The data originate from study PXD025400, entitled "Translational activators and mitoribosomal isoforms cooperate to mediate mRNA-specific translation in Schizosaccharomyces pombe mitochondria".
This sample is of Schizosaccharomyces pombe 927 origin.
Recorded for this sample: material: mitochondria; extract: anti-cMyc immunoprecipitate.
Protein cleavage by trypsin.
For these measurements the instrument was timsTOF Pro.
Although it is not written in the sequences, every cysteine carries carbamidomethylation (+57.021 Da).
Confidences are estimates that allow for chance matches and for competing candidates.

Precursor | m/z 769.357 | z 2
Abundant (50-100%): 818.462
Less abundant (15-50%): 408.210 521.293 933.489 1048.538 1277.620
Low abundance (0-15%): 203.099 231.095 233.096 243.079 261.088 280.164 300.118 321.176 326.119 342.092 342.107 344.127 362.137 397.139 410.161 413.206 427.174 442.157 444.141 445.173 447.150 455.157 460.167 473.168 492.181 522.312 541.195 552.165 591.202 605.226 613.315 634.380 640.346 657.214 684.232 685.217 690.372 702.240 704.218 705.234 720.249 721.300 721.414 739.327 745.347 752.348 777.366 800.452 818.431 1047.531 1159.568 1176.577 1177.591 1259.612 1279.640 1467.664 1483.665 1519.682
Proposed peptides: {"EMTENDPSLLSSSK": "99%"}
Molecular formula: C62H104N16O27S | Monoisotopic mass: 1536.6978 Da | From protein: Uncharacterized zinc transporter P8A3.03 (SPAP8A3.03, Q9UT11) | Order not fixed by the main ion series: E1-M2, S12-K14
Fragment assignments: 233.096 -> a2; 243.079 -> b2-H2O; 261.088 -> b2; 300.118 -> int DPS; 321.176 -> y3; 344.127 -> b3-H2O; 362.137 -> b3; 408.210 -> y4; 413.206 -> int DPSL; 460.167 -> int TEND; 473.168 -> b4-H2O; 521.293 -> y5; 605.226 -> b5; 634.380 -> y6; 702.240 -> b6-H2O; 720.249 -> b6; 721.414 -> y7; 800.452 -> y8-H2O; 818.462 -> y8; 933.489 -> y9; 1047.531 -> y10; 1176.577 -> y11; 1259.612 -> y12-H2O; 1277.620 -> y12